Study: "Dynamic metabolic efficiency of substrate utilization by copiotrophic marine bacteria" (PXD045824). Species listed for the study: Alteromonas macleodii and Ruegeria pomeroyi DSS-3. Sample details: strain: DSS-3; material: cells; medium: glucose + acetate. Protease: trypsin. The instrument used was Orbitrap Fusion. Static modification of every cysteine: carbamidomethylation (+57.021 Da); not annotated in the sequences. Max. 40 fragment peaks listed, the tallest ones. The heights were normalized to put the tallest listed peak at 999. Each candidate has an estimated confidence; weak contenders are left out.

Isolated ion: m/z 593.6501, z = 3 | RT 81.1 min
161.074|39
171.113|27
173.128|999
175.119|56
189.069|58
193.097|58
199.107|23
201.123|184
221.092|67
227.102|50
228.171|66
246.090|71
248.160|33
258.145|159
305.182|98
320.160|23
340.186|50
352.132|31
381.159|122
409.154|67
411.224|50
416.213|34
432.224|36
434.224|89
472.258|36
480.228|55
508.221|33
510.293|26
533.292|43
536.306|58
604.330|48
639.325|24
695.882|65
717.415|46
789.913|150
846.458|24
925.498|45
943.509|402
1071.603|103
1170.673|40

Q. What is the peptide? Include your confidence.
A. SIGMGYVKPELAVEGTK
Probability correct: 0.99

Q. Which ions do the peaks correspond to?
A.
| m/z | ion |
|---|---|
| 161.074 | int. GM-CO |
| 171.113 | int. IG |
| 173.128 | a2 |
| 189.069 | int. GM |
| 193.097 | int. GY-CO |
| 199.107 | int. PE-CO |
| 201.123 | b2 |
| 221.092 | int. GY |
| 227.102 | int. PE |
| 228.171 | int. VK |
| 246.090 | int. GMG |
| 248.160 | y2 |
| 258.145 | b3 |
| 305.182 | y3 |
| 320.160 | int. GYV |
| 340.186 | int. PEL |
| 352.132 | int. MGY |
| 409.154 | int. GMGY |
| 411.224 | int. PELA |
| 416.213 | y4-H2O |
| 434.224 | y4 |
| 472.258 | y9²⁺ |
| 510.293 | int. PELAV |
| 533.292 | y5 |
| 536.306 | y10²⁺ |
| 604.330 | y6 |
| 695.882 | y13²⁺ |
| 717.415 | y7 |
| 789.913 | y15²⁺ |
| 846.458 | y8 |
| 925.498 | y9-H2O |
| 943.509 | y9 |
| 1071.603 | y10 |
| 1170.673 | y11 |

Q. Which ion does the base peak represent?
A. Identity of m/z 173.128: a2 - the first 2 residues (SI), charge 1+, minus CO.

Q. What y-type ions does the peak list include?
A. y2, y3, y4, y5, y6, y7, y8, y9, y10, y11, y13 and y15.